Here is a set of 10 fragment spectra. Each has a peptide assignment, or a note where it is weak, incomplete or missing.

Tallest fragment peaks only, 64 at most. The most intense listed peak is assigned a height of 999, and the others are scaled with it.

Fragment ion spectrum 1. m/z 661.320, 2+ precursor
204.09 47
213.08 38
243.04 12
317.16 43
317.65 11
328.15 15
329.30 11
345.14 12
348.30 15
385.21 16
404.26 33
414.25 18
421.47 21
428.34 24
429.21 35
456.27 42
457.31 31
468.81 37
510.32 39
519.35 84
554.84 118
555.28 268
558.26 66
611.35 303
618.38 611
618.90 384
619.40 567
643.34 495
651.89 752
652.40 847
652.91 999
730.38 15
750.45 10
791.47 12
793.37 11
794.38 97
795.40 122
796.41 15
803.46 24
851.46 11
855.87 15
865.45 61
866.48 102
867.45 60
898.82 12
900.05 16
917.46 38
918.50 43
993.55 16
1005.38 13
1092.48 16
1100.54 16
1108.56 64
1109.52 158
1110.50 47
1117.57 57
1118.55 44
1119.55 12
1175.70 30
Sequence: VLDQAM[Oxidation]Q[Deamidated]DSIGK, fairly confident; alternatively VLDQ[Deamidated]AM[Oxidation]QDSIGK, doubtful
The doubt is over which residue is modified.
Assignments (best match): 204.09 y2, 213.08 b2, 317.16 y3, 404.26 y4, 428.34 a4, 456.27 b4, 510.32 b5-NH3, 519.35 y5, 555.28 y10++, 652.40 prec-H2O++, 795.40 y7, 796.41 y7 isotope, 803.46 b7, 866.48 y8, 867.45 y8 isotope, 918.50 b8, 1100.54 b10-H2O, 1109.52 y10, 1110.50 y10 isotope, 1118.55 b10, 1119.55 b10 isotope, 1175.70 b11

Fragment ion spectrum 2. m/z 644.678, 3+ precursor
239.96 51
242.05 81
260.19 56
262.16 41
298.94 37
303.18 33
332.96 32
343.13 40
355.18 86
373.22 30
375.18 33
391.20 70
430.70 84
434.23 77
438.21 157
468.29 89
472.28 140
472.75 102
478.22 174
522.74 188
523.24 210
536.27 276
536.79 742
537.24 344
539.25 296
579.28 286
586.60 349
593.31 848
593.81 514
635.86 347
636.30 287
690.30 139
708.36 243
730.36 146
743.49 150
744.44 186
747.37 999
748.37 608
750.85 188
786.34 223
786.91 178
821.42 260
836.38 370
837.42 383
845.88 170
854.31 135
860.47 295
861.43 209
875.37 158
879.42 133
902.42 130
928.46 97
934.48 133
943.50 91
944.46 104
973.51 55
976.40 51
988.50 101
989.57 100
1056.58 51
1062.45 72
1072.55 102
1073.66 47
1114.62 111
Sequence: IPAHN[Deamidated]LPTVQLGNSNDLK, leaning; alternatively IPAHNLPTVQ[Deamidated]LGNSNDLK, doubtful
The doubt is over which residue is modified.
Assignments (best match): 260.19 y2, 375.18 y3, 391.20 a4, 430.70 y8++, 472.28 y4-NH3, 472.75 b9++, 536.79 b10++, 593.31 b11++, 690.30 y6, 730.36 y7-NH3, 744.44 b7, 747.37 y7, 748.37 y7 isotope, 837.42 b16++, 860.47 y8, 944.46 b9, 988.50 y9, 1072.55 b10, 1073.66 b10 isotope

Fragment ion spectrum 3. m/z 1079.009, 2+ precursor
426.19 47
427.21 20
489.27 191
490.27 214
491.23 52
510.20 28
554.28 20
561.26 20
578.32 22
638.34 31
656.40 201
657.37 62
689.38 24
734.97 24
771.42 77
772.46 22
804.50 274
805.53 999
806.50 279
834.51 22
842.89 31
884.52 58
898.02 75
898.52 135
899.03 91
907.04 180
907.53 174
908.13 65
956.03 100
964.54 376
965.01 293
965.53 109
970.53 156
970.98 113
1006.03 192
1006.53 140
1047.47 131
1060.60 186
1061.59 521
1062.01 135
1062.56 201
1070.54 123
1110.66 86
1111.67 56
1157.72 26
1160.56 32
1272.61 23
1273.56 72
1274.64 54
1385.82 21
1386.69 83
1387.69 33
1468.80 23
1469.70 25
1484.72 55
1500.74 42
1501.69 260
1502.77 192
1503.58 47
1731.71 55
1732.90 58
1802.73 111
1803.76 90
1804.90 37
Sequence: NDN[Deamidated]QSESRDLLLDTEAHAK, tentative; alternatively NDNQ[Deamidated]SESRDLLLDTEAHAK, doubtful
The doubt is over which residue is modified.
Assignments (best match): 426.19 y4, 490.27 y9-H2O++, 638.34 y6-H2O, 656.40 y6, 657.37 y6 isotope, 689.38 b6, 734.97 y13++, 771.42 y7, 772.46 y7 isotope, 842.89 y15++, 884.52 y8, 898.02 y16-H2O++, 907.04 y16++, 964.54 y17++, 970.53 b17++, 1006.03 b18++, 1047.47 b9, 1110.66 y10, 1111.67 y10 isotope, 1160.56 b10, 1273.56 b11, 1274.64 b11 isotope, 1386.69 b12, 1387.69 b12 isotope, 1468.80 y13, 1469.70 y13 isotope, 1484.72 b13-NH3, 1501.69 b13, 1502.77 b13 isotope, 1731.71 b15, 1732.90 b15 isotope, 1802.73 b16, 1803.76 b16 isotope

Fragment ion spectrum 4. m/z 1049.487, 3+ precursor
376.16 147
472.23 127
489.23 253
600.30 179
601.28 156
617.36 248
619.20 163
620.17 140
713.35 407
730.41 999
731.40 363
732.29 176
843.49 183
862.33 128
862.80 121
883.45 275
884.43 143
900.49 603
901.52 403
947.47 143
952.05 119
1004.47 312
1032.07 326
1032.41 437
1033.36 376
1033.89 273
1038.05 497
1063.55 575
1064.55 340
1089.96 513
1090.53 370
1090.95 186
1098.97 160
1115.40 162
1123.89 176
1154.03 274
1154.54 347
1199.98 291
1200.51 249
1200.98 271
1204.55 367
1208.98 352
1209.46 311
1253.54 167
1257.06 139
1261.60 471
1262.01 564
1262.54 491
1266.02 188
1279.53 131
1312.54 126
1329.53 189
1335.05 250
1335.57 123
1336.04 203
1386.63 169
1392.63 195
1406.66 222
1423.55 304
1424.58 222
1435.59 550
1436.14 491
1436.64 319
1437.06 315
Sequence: FESNFNTQATN[Ammonia-loss]RNTDGSTDYGILQINSR, doubtful; alternatively FESNFNTQATNRN[Ammonia-loss]TDGSTDYGILQINSR, doubtful
The doubt is over which residue is modified.
Assignments (best match): 376.16 y3, 472.23 y4-NH3, 489.23 y4, 600.30 y5-NH3, 617.36 y5, 730.41 y6, 731.40 y6 isotope, 843.49 y7, 862.33 b15++, 883.45 y8-NH3, 884.43 y8-NH3 isotope, 900.49 y8, 901.52 y8 isotope, 1004.47 y18++, 1063.55 y9, 1064.55 y9 isotope, 1089.96 y20++, 1123.89 b20++, 1154.54 y21++, 1199.98 b22-H2O++, 1204.55 y22++, 1208.98 b22++, 1262.01 y23++, 1266.02 b23++, 1279.53 y11, 1329.53 b24++, 1335.05 y24++, 1386.63 b25++, 1392.63 y25++, 1406.66 y13-NH3, 1423.55 y13, 1424.58 y13 isotope, 1435.59 y26++

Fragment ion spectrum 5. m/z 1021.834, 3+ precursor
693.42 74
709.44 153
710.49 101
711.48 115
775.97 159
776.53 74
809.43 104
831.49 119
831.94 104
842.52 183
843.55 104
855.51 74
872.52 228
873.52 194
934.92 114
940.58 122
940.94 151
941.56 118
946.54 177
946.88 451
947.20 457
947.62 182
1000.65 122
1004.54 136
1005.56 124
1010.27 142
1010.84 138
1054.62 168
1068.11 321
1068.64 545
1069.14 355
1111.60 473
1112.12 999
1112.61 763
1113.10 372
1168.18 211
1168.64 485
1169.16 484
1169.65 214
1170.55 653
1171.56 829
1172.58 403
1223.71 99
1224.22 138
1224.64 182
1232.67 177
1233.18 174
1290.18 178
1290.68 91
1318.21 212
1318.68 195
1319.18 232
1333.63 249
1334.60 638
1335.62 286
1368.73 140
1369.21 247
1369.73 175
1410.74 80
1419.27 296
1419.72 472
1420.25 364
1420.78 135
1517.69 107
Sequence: LITTGNQLSPDMIQ[Deamidated]PDHFPDWGPNIQK, leaning
Assignments: 775.97 y13++, 842.52 y7, 843.55 y7 isotope, 946.88 y25+++, 1054.62 y9, 1068.64 y18++, 1111.60 b20++, 1112.12 y19++, 1168.64 y20++, 1232.67 y21++, 1318.21 y23++, 1368.73 y24++, 1419.27 y25++

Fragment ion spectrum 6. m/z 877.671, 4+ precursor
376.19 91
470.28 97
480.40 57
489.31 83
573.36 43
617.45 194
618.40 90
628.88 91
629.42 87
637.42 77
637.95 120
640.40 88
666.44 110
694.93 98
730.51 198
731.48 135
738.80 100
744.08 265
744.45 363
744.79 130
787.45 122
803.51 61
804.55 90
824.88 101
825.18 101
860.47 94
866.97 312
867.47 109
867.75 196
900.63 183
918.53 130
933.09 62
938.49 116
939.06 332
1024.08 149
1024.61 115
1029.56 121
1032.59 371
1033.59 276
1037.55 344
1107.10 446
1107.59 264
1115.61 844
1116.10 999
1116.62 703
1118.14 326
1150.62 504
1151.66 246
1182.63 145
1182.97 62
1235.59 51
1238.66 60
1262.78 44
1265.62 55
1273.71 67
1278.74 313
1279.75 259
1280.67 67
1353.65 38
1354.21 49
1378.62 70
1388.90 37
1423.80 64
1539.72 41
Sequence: [Carbamyl]-SEYTVREELKPSGLDGISDDQINDHWGLYK, leaning
Assignments: 480.40 y4, 573.36 y9++, 637.42 y10++, 666.44 y5, 694.93 y11++, 744.45 y20+++, 803.51 y6, 824.88 y22+++, 900.63 y7-H2O, 918.53 y7, 938.49 y16++, 1029.56 y27+++ or b27+++, 1032.59 y8, 1033.59 y8 isotope, 1037.55 b8, 1115.61 y20++, 1118.14 b20++, 1150.62 b9, 1151.66 b9 isotope, 1238.66 b22++, 1273.71 y10, 1278.74 b10, 1279.75 b10 isotope, 1388.90 y11

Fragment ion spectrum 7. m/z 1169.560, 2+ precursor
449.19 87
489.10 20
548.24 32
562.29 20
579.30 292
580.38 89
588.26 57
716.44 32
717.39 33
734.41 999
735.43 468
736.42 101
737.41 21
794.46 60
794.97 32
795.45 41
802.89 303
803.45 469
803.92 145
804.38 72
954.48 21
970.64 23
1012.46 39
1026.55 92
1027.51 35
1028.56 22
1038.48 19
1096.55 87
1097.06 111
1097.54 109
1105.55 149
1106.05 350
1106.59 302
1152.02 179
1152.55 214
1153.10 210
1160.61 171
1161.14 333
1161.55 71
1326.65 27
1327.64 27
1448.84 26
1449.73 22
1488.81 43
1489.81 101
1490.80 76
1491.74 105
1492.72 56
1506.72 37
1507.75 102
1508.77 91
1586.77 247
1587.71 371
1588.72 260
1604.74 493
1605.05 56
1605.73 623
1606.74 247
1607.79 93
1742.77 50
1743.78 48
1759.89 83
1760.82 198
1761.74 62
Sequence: RHGLDNYRGYSLGN[Deamidated]WVC[Carbamidomethyl]AAK, fairly confident
Assignments: 449.19 y4, 548.24 y5, 562.29 b5-NH3, 579.30 b5, 580.38 b5 isotope, 716.44 y6-H2O, 717.39 y6-NH3, 734.41 y6, 735.43 y6 isotope, 802.89 b14++, 1012.46 b8, 1096.55 b19++, 1106.59 y10, 1160.61 prec-H2O++, 1326.65 y12, 1327.64 y12 isotope, 1489.81 b13, 1490.80 b13 isotope, 1586.77 b14-H2O, 1587.71 b14-NH3, 1588.72 b14-NH3 isotope, 1604.74 b14, 1742.77 y15-NH3, 1743.78 y15-NH3 isotope, 1759.89 y15

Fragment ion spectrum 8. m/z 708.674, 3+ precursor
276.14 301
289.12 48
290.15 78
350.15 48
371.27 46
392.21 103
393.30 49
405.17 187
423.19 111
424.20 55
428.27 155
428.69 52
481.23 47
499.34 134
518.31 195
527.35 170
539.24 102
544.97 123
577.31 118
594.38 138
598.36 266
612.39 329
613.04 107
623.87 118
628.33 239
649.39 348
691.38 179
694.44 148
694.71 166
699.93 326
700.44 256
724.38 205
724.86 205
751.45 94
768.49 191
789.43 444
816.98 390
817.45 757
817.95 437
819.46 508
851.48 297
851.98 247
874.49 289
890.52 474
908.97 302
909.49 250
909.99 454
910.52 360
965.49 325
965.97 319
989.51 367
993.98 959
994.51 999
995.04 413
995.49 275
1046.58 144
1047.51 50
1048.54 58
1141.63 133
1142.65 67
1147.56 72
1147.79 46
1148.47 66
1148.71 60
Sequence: HGLDNYRGYSLGNWVCAAK, confident
Assignments: 289.12 y3, 290.15 b3-H2O, 392.21 y4, 405.17 b4-H2O, 423.19 b4, 428.69 b7++, 481.23 y9++, 700.44 b6, 724.38 b13++, 817.45 b14++, 851.48 y15++, 908.97 y16++, 965.49 y17++, 989.51 b18++, 993.98 y18++, 1048.54 y10

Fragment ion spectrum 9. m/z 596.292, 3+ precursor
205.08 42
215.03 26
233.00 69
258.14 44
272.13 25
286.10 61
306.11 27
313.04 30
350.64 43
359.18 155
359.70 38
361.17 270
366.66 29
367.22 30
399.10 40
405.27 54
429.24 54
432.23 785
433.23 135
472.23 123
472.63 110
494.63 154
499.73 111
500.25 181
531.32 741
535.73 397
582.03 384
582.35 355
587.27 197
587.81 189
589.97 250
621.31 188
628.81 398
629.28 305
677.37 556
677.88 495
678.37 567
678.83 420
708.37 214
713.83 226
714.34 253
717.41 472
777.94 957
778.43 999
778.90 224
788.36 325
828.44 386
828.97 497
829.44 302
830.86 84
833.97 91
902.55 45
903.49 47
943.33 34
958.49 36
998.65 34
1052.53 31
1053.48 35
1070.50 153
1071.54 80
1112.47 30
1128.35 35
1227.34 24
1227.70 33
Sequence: KIVSDGNGMN[Ammonia-loss]AWVAWR, tentative; alternatively KIVSDGN[Ammonia-loss]GMNAWVAWR, doubtful
The doubt is over which residue is modified.
Assignments (best match): 272.13 b5++, 359.18 y5++, 361.17 y2, 432.23 y3, 433.23 y3 isotope, 500.25 b10++, 531.32 y4, 535.73 b11++, 582.35 b6-H2O, 628.81 b12++, 678.37 b13++, 713.83 b14++, 714.34 b7, 717.41 y5, 788.36 y6, 902.55 b9, 1052.53 b11-H2O, 1053.48 b11-NH3, 1070.50 b11, 1071.54 b11 isotope

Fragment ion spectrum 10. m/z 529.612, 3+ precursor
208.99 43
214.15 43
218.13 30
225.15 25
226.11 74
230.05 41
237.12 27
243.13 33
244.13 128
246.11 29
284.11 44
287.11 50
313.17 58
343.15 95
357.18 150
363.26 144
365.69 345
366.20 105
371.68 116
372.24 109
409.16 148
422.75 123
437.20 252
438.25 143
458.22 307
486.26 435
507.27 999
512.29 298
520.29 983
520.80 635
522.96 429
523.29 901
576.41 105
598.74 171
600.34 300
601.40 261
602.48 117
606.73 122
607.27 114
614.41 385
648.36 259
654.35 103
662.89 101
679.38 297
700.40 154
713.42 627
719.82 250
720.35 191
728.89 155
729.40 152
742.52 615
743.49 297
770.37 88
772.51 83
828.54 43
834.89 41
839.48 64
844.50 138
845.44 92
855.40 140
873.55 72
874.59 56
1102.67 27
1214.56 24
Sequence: ERGEQLMQELKPK as its M+1 isotope, fairly confident
Assignments: 226.11 y2-H2O, 243.13 y4++, 244.13 y2, 343.15 b3, 357.18 b6++, 371.68 y6++, 372.24 y3, 422.75 b7++, 437.20 y7++, 486.26 y12+++ or b8++, 523.29 prec-H2O+++, 600.34 b5, 614.41 y5, 662.89 b11-H2O++, 713.42 b6, 728.89 y12++, 742.52 y6, 743.49 y6 isotope, 844.50 b7, 845.44 b7 isotope, 873.55 y7, 1214.56 b10

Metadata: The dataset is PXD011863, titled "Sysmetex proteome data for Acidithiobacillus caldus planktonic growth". The sample derives from Acidithiobacillus caldus. Proteins were proteolysed with trypsin. Acquisition was done on LTQ Orbitrap Elite. Fragment masses are of low resolution, good to about 0.5 m/z.